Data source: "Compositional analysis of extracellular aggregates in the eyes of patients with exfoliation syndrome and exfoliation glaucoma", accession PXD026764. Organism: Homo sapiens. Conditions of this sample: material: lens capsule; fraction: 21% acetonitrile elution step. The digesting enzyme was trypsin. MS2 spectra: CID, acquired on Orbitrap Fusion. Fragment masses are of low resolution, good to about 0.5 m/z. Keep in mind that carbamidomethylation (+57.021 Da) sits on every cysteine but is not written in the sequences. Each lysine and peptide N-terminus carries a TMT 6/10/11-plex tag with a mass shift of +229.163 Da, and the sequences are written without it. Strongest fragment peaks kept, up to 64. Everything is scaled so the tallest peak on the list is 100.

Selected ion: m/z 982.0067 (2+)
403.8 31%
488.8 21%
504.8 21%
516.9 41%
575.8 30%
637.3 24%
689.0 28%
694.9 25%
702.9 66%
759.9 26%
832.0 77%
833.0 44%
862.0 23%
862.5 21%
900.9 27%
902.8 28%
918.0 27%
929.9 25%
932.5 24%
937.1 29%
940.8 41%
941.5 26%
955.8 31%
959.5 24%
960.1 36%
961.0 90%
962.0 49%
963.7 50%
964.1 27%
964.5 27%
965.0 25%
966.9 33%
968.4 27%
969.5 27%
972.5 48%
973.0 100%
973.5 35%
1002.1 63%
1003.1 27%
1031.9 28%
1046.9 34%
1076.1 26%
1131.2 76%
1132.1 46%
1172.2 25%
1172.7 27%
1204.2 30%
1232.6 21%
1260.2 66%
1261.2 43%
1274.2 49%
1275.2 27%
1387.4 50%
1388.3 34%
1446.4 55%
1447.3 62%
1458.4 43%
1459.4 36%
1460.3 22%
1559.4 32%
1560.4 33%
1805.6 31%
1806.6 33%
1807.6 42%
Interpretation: SSLWEENQALATQTR
Probability correct: 99%
Formula: C81[13C]4H136N23[15N]O29; Theoretical neutral mass: 1962.0010 Da; Precursor error: -1.1 ppm; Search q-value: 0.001; From protein: Laminin subunit alpha-5 (LAMA5, O15230); Protein positions: 2357-2371; Taxon: Homo sapiens; Specificity: one end was not made by the enzyme
Explained peaks:
mz,ion
403.8,y3
488.8,a3
504.8,y4
516.9,b3
575.8,y5
689.0,y6
702.9,b4
759.9,y7
832.0,b5
833.0,b5 isotope
973.0,p-H2O 2+
1002.1,y9
1003.1,y9 isotope
1131.2,y10
1132.1,y10 isotope
1260.2,y11
1261.2,y11 isotope
1274.2,b9
1275.2,b9 isotope
1387.4,b10
1388.3,b10 isotope
1446.4,y12
1447.3,y12 isotope
1458.4,b11
1459.4,b11 isotope
1559.4,y13
1560.4,y13 isotope